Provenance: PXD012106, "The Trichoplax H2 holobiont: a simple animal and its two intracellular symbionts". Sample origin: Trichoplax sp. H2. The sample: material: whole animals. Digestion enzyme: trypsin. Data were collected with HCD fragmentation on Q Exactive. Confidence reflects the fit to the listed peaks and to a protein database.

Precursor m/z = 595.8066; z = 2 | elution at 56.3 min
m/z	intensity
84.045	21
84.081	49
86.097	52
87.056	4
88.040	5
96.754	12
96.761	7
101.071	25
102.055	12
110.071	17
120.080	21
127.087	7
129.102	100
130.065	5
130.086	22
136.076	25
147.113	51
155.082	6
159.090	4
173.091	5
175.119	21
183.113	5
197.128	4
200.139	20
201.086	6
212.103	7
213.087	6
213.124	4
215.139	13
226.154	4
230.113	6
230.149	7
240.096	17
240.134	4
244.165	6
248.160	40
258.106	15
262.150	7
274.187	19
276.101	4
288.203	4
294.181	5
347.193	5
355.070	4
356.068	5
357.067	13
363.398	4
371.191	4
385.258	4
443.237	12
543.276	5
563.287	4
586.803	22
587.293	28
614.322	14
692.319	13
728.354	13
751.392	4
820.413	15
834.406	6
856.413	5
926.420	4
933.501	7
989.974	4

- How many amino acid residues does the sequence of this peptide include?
  9 residues in total.

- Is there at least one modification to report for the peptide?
  No, none to report.

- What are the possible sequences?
  QEIKEWETK
ID confidence: high
Alternatives: none

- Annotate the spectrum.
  {"y1": 147.113, "y2": 248.160, "y4": 563.287, "y5": 692.319, "y6": 820.413, "y7": 933.501, "b2": 258.106, "b3": 371.191, "y1-H2O": 129.102, "y1-NH3": 130.086, "y2-H2O": 230.149, "b2-H2O": 240.096, "b7-NH3": 926.420, "a1": 101.071, "a2": 230.113, "precursor-H2O 2+": 586.803, "precursor-NH3 2+": 587.293, "imm. E-H2O": 84.045, "imm. K-NH3": 84.081, "imm. L/I": 86.097, "imm. E": 102.055, "imm. W": 159.090}

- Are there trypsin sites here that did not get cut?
  The number of missed sites is 1: after K4.